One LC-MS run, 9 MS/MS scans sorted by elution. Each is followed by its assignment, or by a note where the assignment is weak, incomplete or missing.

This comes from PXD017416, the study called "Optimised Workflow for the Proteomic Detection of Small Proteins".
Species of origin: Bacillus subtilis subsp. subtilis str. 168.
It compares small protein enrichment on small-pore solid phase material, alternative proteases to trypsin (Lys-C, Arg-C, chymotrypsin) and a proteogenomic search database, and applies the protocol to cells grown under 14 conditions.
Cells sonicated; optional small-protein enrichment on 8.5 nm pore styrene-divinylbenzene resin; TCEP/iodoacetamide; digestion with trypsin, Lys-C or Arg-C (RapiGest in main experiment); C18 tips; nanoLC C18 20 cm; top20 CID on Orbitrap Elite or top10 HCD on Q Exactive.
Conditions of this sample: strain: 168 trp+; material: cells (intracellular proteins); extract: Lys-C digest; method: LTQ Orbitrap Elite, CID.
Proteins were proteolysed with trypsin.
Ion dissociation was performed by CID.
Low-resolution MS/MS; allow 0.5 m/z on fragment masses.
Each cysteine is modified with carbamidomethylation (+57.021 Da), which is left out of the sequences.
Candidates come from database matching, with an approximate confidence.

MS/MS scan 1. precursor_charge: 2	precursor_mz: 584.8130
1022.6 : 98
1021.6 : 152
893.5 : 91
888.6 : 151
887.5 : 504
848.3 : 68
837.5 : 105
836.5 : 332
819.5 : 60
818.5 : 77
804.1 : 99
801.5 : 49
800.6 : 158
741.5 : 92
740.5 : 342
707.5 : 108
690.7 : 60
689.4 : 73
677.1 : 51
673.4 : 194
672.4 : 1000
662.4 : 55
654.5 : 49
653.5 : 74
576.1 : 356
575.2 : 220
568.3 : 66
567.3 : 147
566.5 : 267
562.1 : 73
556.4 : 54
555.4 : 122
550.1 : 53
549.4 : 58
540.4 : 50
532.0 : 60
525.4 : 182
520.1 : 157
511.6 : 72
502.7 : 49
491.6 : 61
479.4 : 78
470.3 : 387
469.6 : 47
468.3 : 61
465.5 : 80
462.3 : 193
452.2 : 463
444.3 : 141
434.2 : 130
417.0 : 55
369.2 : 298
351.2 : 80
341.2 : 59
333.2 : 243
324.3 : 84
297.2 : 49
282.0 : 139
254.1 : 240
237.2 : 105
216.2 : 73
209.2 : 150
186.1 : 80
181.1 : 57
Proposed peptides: unassigned

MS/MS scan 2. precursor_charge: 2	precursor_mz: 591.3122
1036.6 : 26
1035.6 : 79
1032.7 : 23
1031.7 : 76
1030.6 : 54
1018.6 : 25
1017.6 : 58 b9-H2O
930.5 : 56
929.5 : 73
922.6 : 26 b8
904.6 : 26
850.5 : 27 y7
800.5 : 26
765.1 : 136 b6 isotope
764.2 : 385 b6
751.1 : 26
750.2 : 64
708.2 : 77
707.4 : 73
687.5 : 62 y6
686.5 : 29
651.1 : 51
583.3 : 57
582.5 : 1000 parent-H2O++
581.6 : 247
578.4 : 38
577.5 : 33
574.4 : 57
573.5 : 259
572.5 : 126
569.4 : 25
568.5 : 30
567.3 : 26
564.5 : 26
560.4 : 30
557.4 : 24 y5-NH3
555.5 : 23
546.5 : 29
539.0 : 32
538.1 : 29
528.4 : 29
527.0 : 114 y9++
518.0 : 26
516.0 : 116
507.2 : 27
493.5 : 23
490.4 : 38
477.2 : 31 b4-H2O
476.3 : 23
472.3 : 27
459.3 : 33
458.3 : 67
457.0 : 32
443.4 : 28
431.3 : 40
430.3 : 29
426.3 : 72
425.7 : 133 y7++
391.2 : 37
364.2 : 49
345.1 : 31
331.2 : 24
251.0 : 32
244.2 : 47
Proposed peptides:
#1 ESDYLRGTLK	95%
Molecular formula: C51H84N14O18; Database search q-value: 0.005; Protein: Sulfite reductase [NADPH] hemoprotein beta-component (cysI, O32213)

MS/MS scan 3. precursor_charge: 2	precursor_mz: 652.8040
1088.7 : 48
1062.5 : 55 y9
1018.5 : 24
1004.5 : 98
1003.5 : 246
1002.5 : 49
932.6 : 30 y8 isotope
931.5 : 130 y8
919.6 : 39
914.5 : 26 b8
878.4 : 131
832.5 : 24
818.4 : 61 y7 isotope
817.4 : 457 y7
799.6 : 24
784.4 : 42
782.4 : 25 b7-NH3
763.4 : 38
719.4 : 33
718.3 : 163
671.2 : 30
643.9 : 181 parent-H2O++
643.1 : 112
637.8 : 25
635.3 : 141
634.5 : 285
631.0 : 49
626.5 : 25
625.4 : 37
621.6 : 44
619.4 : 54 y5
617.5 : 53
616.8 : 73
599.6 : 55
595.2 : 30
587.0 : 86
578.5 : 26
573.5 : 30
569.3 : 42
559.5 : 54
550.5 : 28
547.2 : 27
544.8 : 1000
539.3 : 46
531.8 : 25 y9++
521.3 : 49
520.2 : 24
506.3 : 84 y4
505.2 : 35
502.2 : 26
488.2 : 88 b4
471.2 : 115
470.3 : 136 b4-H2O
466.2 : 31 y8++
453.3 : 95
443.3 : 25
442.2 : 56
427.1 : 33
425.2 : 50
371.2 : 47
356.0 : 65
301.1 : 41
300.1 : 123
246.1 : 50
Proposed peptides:
#1 ELMNPTLDDEK	99%
Molecular formula: C54H89N13O22S; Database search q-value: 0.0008; Protein: Uncharacterized protein YezA (yezA, O31505)

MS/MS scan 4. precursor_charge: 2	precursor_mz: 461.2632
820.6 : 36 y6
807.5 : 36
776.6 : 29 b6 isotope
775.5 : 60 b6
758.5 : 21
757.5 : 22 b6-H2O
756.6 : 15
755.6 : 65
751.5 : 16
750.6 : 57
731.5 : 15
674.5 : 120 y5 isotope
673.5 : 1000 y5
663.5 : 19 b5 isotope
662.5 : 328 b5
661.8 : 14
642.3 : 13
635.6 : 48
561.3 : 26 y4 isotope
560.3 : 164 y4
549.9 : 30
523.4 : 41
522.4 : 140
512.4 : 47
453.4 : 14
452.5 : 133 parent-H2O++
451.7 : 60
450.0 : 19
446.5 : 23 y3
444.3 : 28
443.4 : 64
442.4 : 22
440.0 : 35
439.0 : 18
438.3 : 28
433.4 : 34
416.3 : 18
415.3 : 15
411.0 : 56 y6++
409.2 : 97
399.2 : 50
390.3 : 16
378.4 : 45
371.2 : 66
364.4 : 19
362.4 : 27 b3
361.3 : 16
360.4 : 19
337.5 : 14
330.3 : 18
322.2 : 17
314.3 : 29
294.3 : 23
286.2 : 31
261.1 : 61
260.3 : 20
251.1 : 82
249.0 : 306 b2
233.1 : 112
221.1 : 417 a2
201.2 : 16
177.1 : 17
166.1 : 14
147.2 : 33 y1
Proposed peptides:
#1 TFINWLK	99%
Molecular formula: C46H68N10O10; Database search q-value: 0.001; Protein: Methyl-accepting chemotaxis protein McpB (mcpB, P39215)

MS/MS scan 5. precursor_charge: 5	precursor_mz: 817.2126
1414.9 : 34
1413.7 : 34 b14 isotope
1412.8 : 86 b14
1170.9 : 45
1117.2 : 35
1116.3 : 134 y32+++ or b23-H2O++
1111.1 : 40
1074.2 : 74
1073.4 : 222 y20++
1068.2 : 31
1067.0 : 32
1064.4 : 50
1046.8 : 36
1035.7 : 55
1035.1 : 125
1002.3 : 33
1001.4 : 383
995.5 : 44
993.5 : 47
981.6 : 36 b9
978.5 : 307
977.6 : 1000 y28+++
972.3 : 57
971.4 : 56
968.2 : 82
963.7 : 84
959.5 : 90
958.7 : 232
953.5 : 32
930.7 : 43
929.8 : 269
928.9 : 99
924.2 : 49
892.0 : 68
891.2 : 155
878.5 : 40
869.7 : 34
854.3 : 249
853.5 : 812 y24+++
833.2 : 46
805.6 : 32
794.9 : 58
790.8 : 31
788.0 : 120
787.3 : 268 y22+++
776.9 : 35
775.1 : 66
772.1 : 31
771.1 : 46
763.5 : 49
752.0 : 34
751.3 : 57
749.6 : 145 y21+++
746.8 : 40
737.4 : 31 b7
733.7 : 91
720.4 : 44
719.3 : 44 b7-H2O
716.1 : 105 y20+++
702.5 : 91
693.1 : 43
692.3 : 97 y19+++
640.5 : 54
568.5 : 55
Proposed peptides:
#1 ITGTSNYEDTAGSDIVVITAGIARKPGMSRDDLVSTNEK	90%
Molecular formula: C171H285N49O64S; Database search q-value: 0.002; Protein: Malate dehydrogenase (mdh, P49814)

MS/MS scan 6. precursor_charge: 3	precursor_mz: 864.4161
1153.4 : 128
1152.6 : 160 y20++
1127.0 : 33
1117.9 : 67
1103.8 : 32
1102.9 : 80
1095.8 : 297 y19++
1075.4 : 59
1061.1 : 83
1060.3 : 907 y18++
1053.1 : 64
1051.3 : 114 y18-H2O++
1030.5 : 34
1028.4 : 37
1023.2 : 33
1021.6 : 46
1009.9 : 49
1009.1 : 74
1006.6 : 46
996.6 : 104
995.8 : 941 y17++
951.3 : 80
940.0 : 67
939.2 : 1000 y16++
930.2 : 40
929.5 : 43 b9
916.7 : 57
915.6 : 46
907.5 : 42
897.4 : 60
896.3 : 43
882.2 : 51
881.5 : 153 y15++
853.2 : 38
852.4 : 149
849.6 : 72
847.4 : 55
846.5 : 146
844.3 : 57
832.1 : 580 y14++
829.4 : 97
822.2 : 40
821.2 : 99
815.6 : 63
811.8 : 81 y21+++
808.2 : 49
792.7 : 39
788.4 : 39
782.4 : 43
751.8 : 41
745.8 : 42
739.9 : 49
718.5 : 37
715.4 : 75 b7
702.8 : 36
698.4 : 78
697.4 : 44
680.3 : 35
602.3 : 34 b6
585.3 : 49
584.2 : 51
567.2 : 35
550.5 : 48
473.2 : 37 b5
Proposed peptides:
#1 ASENAEIDVPQAM[Oxidation]VDTELDRMLK	55%
#2 ASENAEIDVPQAMVDTELDRM[Oxidation]LK	30%
Positional isomers that this scan does not fully resolve.
Protein: Trigger factor (tig, P80698)

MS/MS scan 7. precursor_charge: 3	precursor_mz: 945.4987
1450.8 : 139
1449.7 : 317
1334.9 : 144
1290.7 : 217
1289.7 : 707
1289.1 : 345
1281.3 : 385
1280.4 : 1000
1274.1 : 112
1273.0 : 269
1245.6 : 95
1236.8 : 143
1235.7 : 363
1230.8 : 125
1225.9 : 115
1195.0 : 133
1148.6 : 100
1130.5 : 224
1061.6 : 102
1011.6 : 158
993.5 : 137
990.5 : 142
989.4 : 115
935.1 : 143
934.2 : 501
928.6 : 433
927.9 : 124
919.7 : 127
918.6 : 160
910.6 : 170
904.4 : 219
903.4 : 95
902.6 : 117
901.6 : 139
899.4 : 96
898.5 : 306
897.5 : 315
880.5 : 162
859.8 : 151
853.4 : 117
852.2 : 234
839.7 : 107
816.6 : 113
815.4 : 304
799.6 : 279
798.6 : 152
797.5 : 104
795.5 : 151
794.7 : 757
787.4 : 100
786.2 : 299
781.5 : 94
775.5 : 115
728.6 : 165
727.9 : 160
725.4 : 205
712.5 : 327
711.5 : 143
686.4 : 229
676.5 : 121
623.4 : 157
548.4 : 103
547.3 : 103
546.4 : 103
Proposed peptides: no peptide assigned

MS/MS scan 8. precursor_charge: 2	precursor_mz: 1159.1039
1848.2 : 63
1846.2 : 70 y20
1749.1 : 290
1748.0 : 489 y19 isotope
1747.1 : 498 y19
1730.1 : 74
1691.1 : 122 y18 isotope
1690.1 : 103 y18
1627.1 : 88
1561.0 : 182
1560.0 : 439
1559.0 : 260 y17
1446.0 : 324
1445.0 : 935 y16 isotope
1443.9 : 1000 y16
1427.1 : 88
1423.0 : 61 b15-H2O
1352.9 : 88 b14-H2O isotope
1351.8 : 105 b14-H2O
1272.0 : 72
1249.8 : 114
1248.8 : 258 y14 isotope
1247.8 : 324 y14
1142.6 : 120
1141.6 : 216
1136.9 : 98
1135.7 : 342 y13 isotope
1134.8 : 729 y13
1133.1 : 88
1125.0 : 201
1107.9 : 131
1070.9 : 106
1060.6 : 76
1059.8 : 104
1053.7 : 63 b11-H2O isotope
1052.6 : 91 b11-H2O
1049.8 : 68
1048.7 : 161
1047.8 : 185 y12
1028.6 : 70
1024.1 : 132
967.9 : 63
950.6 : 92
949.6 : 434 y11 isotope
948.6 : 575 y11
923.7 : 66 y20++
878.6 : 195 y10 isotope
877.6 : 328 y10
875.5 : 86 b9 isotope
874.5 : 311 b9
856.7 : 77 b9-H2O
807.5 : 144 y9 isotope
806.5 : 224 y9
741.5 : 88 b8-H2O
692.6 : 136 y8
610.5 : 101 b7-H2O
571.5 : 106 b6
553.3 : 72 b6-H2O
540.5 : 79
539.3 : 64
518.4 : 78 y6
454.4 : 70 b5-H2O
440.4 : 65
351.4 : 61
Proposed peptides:
#1 VTALSVGMDPVLSVAANSSGGVTGK	99%
Molecular formula: C98H169N27O35S; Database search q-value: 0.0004; Protein: L-lactate permease (lutP, P71067)

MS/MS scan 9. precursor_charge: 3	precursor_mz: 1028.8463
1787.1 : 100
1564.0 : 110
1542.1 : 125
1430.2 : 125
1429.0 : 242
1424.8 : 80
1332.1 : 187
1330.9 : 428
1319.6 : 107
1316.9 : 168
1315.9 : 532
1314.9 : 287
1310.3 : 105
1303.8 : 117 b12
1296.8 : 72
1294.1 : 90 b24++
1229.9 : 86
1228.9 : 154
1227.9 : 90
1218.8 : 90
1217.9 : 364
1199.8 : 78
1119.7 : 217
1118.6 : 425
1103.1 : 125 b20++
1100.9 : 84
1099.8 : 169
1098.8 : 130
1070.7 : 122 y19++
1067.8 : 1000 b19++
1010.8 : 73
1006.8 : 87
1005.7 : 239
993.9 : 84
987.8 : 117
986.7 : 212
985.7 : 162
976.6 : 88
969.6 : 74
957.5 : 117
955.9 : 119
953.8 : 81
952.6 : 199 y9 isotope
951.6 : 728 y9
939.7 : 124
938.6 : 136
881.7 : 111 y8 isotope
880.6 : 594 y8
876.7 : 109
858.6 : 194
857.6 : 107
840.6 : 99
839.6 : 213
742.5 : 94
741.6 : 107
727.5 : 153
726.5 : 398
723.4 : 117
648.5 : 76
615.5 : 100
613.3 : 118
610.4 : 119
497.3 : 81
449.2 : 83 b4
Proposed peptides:
#1 YAITPNVDADGWFIEVENVAPTALYTSK	90%
Molecular formula: C142H210N32O45; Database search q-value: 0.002; Protein: Uncharacterized protein YycD (yycD, P37480)